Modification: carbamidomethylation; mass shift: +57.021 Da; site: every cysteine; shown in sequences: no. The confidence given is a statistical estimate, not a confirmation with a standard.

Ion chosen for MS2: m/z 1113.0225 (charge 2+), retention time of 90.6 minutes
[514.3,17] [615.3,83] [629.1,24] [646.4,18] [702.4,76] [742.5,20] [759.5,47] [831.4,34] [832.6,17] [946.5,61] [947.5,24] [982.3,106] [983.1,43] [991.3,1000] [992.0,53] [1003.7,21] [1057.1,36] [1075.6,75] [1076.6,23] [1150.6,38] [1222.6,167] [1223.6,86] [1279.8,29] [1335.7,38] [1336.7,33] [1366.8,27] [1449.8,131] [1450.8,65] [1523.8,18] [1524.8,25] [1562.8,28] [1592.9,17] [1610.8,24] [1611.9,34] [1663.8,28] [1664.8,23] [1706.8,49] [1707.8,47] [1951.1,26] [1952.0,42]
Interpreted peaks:
615.3,y_5
702.4,y_6
759.5,b_7-NH3
831.4,y_7
832.6,y_7 M+1
946.5,y_8
947.5,y_8 M+1
982.3,y_17-H2O^2
991.3,y_17^2
1003.7,b_9
1075.6,y_9
1076.6,y_9 M+1
1150.6,b_10
1222.6,y_10
1223.6,y_10 M+1
1279.8,b_11
1335.7,y_11
1336.7,y_11 M+1
1366.8,a_12
1449.8,y_12
1450.8,y_12 M+1
1523.8,b_13
1562.8,y_13
1592.9,b_14-H2O
1610.8,b_14
1663.8,y_14
1664.8,y_14 M+1
1707.8,b_15
1951.1,b_17
Shortlist:
1) LMPGYTINLFEDESPQDQK - very strong, 99%
Elemental formula: C98H149N23O34S; Monoisotopic mass: 2224.0358 Da; Bonds covered: 13 of 18; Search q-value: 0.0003; Taxon: Mesomycoplasma hyopneumoniae; Order taken from the database: L1-M2, P3-Y5, Q16-D17, Q18-K19

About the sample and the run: Species listed for the study: Mesomycoplasma hyopneumoniae 232 and Mycoplasma feriruminatoris. Washed cell pellets lysed in urea or SDS (FASP) buffer, reduced, alkylated, digested with Lys-C then trypsin, C18 desalted; nanoLC C18 120 min gradient on LTQ-Orbitrap Velos Pro, positive DDA top-20 CID. The digestion used trypsin. The fragmentation method was CID, and the measurements were made on LTQ Orbitrap Velos. Fragments were measured at unit resolution, so match them within 0.5 m/z.